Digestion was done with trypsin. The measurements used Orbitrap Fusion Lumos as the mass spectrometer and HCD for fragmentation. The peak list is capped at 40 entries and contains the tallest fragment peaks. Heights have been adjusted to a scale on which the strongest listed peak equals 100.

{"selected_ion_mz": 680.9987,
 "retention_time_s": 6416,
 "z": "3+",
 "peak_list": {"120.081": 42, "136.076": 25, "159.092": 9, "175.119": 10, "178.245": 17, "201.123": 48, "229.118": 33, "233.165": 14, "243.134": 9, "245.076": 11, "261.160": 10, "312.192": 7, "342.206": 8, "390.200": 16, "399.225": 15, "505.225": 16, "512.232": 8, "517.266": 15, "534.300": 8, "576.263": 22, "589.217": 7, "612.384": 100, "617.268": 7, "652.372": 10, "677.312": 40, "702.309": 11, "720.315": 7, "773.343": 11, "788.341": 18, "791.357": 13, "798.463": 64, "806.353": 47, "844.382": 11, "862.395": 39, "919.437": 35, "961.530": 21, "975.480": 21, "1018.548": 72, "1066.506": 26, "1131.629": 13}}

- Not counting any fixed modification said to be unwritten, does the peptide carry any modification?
  The answer is no.

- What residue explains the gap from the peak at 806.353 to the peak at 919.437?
  They sit 113.084 apart, and that matches leucine or isoleucine (L/I) (residue mass 113.084).

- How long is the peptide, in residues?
  18 residues long.

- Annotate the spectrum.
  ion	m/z
y3 +NEK	390.200
y4 +D	505.225
y5 +A	576.263
y6 +T	677.312
y7 +E	806.353
y8 +L	919.437
y9 +F	1066.506
b6	720.315
b7 +A	791.357
b8 +A	862.395
b9 +I	975.480
y7-H2O	788.341
b6-H2O	702.309
b7-H2O	773.343
b8-H2O	844.382
internal IF-CO	233.165
internal LE	243.134
internal IF	261.160
imm(F)	120.081
imm(Y)	136.076

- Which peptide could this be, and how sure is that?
  EGYEQIAAIFLETADNEK
Chance of being right: 0.99
Close rivals: none
Another precursor seems to contribute: DLLGYWPVLAGR [z=2] - y1 175.119, b2 229.118, b3 342.206, b4 399.225, y6 612.384, y7 798.463, y8 961.530, y9 1018.548, y10 1131.629